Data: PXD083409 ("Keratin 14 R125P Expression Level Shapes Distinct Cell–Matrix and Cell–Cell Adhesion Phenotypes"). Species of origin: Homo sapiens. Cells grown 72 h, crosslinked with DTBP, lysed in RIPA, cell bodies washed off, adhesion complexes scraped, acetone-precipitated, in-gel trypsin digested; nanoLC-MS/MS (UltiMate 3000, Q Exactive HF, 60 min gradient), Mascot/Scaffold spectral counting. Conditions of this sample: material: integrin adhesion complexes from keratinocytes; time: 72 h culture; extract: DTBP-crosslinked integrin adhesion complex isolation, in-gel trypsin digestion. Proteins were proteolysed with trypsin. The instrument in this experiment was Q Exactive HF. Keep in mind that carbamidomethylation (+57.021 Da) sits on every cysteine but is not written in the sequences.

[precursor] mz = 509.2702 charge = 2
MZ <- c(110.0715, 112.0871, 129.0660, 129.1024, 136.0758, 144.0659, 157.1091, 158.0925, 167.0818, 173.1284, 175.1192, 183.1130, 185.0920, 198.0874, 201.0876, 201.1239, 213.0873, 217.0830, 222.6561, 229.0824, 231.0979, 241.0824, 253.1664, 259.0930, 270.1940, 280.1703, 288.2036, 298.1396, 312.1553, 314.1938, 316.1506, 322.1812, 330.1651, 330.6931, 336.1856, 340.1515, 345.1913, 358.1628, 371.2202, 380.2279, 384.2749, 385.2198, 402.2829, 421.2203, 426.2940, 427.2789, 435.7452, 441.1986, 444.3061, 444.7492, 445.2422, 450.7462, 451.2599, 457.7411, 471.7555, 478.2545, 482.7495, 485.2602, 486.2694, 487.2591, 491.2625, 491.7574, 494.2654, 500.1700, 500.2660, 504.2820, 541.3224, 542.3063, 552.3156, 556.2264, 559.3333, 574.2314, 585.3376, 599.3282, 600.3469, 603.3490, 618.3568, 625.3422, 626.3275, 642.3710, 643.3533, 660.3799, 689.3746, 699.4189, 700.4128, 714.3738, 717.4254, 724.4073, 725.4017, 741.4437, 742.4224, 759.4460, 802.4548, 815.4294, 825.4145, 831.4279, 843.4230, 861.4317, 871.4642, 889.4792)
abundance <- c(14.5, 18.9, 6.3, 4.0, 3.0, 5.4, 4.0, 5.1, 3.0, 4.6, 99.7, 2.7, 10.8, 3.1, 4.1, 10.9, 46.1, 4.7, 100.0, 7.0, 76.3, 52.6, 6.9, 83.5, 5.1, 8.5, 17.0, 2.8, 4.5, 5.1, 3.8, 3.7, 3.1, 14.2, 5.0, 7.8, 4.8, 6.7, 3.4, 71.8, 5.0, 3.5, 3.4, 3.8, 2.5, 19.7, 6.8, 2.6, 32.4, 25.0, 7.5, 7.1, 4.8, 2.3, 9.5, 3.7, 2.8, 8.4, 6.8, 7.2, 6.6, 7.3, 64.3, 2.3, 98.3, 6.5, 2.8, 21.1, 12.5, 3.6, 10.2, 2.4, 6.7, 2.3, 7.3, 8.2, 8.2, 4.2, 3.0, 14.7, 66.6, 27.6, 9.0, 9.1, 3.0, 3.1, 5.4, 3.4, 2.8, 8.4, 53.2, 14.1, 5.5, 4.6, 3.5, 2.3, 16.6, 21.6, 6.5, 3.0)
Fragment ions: y1 at 175.1192, precursor-H2O²⁺ at 500.2660, b2 at 259.0930, a2 at 231.0979, y6²⁺ at 380.2279, y6-NH3 at 742.4224, b2-H2O at 241.0824, y7²⁺ at 444.7492, R-NH3 immonium at 112.0871, y2 at 288.2036, b7 at 843.4230, y6 at 759.4460, y6-H2O at 741.4437, y5 at 603.3490, y7-H2O²⁺ at 435.7452, y4-H2O at 486.2694, y5-H2O at 585.3376, y4 at 504.2820, y7-NH3 at 871.4642, y2-H2O at 270.1940, y1-NH3 at 158.0925, internal SE at 217.0830, a7 at 815.4294, internal SEL-H2O at 312.1553, y1-H2O at 157.1091, internal VSE at 316.1506, internal ERV at 385.2198, b7-H2O at 825.4145, y6-H2O²⁺ at 371.2202, internal SEL at 330.1651, internal VSE-H2O at 298.1396
Rank 1: EERVSELR (0.99)
Modifications: none
Chemical formula: C41H72N14O16
Theoretical neutral mass: 1016.5251 Da
Precursor mass error: +0.8 ppm
Explained intensity: 49%
Bond coverage: 6 of 7
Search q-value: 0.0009
Taxon: Homo sapiens
Observed mass: 1016.526 Da